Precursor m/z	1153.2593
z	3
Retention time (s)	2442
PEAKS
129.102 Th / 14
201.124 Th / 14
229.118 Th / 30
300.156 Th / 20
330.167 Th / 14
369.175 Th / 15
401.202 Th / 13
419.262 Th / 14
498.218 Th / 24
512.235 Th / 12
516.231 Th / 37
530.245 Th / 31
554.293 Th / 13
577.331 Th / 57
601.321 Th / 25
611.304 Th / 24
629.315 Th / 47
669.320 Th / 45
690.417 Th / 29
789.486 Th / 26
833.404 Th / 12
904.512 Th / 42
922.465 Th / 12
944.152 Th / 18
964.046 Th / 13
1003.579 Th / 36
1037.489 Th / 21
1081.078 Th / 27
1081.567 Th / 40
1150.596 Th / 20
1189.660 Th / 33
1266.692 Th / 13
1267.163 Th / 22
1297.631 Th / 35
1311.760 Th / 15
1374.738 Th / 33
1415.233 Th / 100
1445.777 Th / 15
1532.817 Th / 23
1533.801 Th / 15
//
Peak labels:
  129.102 y1-H2O
  201.124 a2
  229.118 b2
  300.156 b3
  330.167 SEL internal
  369.175 b4-H2O
  401.202 ASEL internal
  419.262 y4
  498.218 b5-H2O
  516.231 b5
  554.293 PAEGAK internal
  577.331 y6
  601.321 a6
  611.304 b6-H2O
  629.315 b6
  690.417 y7
  789.486 y8
  833.404 b17 2+
  904.512 y9
  1003.579 y10
  1081.078 y21 2+
  1189.660 y11
  1297.631 b13
  1374.738 y13
  1415.233 y28 2+
  1445.777 y14
  1532.817 y15
Candidate: VEASELPAEGAKDPGVDLFSAGQWVDVIGTSKGK (fairly confident)
Modified residues: none | Elemental formula: C153H241N39O52 | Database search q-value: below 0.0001 | Observed mass: 3456.756 Da

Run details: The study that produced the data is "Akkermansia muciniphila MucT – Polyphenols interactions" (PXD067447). The analysed material came from Akkermansia muciniphila ATCC BAA-835. Sample details: strain: MucT (ATCC BAA-835); material: cells; medium: basal medium; treatment: vehicle control; time: 21 h. Peptides were generated by digestion with trypsin. Note that the data were acquired on Orbitrap Exploris 480 with HCD fragmentation.